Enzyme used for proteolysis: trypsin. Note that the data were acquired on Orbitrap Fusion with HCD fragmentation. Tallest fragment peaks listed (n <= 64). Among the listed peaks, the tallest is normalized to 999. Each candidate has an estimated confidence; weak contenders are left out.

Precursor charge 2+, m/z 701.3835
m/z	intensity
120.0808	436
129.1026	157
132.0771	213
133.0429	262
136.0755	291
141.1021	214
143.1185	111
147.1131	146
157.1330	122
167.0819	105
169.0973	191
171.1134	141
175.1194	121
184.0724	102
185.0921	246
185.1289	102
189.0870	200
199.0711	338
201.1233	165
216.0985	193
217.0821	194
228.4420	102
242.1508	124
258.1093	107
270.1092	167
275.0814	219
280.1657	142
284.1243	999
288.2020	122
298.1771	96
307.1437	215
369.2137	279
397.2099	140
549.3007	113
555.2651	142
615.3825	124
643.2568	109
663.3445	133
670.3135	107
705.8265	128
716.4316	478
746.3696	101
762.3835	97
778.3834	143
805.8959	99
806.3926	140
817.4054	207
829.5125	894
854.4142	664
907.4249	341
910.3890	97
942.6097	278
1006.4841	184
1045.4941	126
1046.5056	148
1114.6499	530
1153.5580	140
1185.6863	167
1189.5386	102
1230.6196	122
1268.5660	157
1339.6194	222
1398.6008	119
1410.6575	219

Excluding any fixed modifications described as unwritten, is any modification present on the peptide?
No reportable modification.

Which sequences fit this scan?
DTADGILTDVILR (0.99)

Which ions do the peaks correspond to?
175.1194: y1 | 288.2020: y2 | 615.3825: y5 | 716.4316: y6 | 829.5125: y7 | 1114.6499: y10 | 1185.6863: y11 | 217.0821: b2 | 199.0711: b2-H2O | 270.1092: b3-H2O | 189.0870: a2

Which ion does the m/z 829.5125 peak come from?
At m/z 829.5125 the ion is y7, which denotes the last 7 residues (LTDVILR), charge 1+.

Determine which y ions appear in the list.
y1, y2, y5, y6, y7, y10 and y11.

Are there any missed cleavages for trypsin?
None.

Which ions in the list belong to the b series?
b2.